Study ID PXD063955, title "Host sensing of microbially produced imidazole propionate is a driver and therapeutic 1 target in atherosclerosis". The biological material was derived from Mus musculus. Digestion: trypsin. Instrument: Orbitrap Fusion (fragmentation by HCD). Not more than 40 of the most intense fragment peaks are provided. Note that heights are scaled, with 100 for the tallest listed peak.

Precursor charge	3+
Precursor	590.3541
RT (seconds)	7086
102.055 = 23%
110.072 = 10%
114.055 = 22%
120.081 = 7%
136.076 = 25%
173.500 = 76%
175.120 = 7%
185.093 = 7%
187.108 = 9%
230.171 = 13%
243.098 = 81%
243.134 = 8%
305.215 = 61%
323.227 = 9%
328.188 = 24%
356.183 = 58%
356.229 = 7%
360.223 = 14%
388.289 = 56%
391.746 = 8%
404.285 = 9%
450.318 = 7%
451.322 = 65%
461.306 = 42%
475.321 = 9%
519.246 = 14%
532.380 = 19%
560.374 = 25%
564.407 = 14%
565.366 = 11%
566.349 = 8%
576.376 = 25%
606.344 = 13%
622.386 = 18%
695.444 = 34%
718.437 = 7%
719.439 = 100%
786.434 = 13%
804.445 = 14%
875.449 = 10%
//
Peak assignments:
- 719.439: y_4
- 243.098: b_2
- 451.322: y_1
- 305.215: intact tag
- 356.183: b_3
- 695.444: internal YVK(tmtpro)
- 136.076: Imm-Y
- 576.376: y_5^2
- 328.188: a_3
- 102.055: Imm-E
- 114.055: b_1
- 532.380: internal VK(tmtpro)
- 622.386: y_3
- 360.223: y_4^2
- 519.246: b_4
- 565.366: y_2
- 243.134: internal EL
ID: (ac)-AELYVK(tmtpro)PGNK(tmtpro) [confident]
Calculated mass: 1768.0380 Da; Error: +1.4 ppm; Explained intensity: 61%; Backbone bonds with an ion: 9 of 9; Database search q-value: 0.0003; Species: Mus musculus